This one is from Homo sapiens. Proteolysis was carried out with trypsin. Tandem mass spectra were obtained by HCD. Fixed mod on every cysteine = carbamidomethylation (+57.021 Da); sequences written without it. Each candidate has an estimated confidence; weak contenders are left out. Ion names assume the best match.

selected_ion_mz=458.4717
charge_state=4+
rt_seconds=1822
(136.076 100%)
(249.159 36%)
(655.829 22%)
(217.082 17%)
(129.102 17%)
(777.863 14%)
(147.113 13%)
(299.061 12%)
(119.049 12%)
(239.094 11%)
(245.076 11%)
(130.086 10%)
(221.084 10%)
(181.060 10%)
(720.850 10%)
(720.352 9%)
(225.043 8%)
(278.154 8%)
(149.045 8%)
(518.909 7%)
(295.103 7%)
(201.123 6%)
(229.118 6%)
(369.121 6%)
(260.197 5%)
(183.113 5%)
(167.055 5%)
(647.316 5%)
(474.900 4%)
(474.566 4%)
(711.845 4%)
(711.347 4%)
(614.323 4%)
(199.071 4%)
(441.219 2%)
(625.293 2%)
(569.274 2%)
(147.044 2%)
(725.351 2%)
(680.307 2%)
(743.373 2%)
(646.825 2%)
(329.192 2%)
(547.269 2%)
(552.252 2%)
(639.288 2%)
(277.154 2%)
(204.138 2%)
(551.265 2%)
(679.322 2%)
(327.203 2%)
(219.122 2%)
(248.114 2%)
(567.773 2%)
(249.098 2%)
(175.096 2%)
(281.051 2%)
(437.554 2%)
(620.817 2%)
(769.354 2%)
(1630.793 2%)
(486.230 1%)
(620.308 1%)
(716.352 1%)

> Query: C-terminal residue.
Lysine, i.e. K.

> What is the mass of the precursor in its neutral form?
1829.858 Da; that is (m/z − 1.00728) times 4.

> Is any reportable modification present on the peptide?
Nope.

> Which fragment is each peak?
147.11,y1
278.15,y2
441.22,y3
569.27,y4
620.31,y9(2+)
655.83,y10(2+)
437.55,y10(3+)
720.35,y11(2+)
777.86,y12(2+)
518.91,y12(3+)
277.15,b2
567.77,b9(2+)
129.10,y1-H2O
130.09,y1-NH3
551.27,y4-H2O
552.25,y4-NH3
680.31,y5-NH3
547.27,y8-NH3(2+)
646.83,y10-H2O(2+)
647.32,y10-NH3(2+)
711.35,y11-H2O(2+)
769.35,y12-NH3(2+)
249.16,a2
201.12,internal LD-CO
217.08,internal DE-CO
229.12,internal LD
245.08,internal DE
486.23,internal EAER
136.08,immonium Y
711.85,y11-H2O(2+) isotope
720.85,y11(2+) isotope

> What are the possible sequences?
YLDEAEREKQQYMK
Assignment confidence: almost certain

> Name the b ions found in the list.
b2 and b9.

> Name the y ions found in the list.
y1, y2, y3, y4, y9, y10, y11 and y12.

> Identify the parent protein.
SWI/SNF-related matrix-associated actin-dependent regulator of chromatin subfamily E member 1-related (HMG20B, Q9P0W2), residues 119 to 132.

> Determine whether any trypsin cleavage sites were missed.
2 missed: after R7 and K9.